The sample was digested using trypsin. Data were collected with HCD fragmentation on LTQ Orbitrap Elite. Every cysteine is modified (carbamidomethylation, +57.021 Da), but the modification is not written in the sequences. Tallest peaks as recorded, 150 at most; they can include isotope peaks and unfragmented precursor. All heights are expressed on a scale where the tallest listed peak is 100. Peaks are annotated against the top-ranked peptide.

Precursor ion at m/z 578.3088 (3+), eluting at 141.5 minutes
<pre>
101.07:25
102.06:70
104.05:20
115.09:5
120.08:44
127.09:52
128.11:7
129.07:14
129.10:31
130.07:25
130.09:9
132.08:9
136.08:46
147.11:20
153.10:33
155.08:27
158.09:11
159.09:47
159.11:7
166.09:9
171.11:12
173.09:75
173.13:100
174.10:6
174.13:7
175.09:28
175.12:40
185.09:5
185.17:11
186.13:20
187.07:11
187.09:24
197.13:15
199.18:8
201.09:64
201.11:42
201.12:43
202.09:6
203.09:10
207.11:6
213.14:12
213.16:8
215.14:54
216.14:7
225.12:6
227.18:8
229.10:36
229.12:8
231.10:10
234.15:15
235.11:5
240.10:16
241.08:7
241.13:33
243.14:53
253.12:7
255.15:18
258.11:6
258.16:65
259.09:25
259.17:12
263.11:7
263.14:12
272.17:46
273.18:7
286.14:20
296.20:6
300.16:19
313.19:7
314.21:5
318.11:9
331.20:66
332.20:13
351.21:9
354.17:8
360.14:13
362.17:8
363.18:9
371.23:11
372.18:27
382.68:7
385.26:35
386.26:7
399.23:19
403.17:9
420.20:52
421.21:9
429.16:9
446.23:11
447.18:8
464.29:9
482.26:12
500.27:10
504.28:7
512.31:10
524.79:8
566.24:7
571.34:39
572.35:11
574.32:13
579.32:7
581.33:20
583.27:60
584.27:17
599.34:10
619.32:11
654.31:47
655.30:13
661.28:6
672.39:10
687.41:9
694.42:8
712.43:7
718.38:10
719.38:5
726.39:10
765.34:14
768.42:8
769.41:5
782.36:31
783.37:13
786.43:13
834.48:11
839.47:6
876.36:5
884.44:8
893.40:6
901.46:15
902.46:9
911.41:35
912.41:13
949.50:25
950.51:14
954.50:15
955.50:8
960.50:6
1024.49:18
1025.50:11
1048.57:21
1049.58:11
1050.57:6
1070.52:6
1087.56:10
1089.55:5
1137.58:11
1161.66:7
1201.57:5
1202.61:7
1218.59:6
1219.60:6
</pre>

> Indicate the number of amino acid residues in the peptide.
Residue count: 15.

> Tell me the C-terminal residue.
That is lysine (K).

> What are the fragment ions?
147.11,y1 +K
234.15,y2 +S
331.20,y3 +P
446.23,y4 +D
574.32,y5 +K
687.41,y6 +L
834.48,y7 +F
949.50,y8 +D
1048.57,y9 +V
524.79,y9++
1161.66,y10 +I
581.33,y10++
201.09,b2 +AE
129.10,y1-H2O
130.09,y1-NH3
313.19,y3-H2O
173.09,a2
102.06,immonium E
120.08,immonium F
174.10,a2 13C
202.09,b2 13C
332.20,y3 13C
950.51,y8 13C
1049.58,y9 13C

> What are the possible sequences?
AELEEIVDFLKDPSK (confidence 99%)